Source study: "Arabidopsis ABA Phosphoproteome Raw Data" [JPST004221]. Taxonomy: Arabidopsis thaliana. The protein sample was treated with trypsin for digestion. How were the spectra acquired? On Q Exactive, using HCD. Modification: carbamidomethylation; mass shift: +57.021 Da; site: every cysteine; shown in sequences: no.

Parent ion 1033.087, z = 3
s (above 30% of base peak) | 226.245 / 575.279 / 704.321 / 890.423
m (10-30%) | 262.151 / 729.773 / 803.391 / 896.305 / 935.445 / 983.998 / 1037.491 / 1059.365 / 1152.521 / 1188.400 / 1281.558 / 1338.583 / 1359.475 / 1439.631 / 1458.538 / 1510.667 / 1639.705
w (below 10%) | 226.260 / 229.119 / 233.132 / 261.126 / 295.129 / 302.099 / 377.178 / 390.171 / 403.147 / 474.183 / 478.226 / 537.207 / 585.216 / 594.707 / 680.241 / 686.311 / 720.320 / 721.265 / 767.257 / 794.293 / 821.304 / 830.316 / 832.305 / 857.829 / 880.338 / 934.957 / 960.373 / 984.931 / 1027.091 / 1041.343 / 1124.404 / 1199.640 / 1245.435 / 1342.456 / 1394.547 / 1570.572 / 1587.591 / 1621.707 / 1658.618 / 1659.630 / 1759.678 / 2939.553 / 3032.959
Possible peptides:
1) M(+15.99)LEM(+15.99)DDEYEGNVEATGEDFSVEPTDSR (0.99)
Elemental formula: C126H189N31O56S2
Calculated monoisotopic mass: 3096.2336 Da
Cleavages seen: 23 of 26
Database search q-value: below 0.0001
Order not shown by the fragments: M1-L2, S26-R27
Fragment ions: internal-VE = 229.119, a2 = 233.132, b2 = 261.126, y2 = 262.151, internal-GED = 302.099, y3 = 377.178, b3 = 390.171, internal-TGED = 403.147, y4 = 478.226, b4 = 537.207, y5 = 575.279, y6-H2O = 686.311, y6 = 704.321, y13²⁺ = 720.320, b6 = 767.257, y7 = 803.391, b7-CH4SO = 832.305, y8 = 890.423, b7 = 896.305, parent-H2O³⁺ = 1027.091, y9 = 1037.491, b8-H2O = 1041.343, b8 = 1059.365, b9-CH4SO = 1124.404, y10 = 1152.521, b9 = 1188.400, b10 = 1245.435, y11 = 1281.558, y12 = 1338.583, b11-NH3 = 1342.456, b11 = 1359.475, b12-CH4SO = 1394.547, y13 = 1439.631, b12 = 1458.538, y14 = 1510.667, b13-NH3 = 1570.572, b13 = 1587.591, y15-H2O = 1621.707, y15 = 1639.705, b14 = 1658.618, b14 isotope = 1659.630, b15 = 1759.678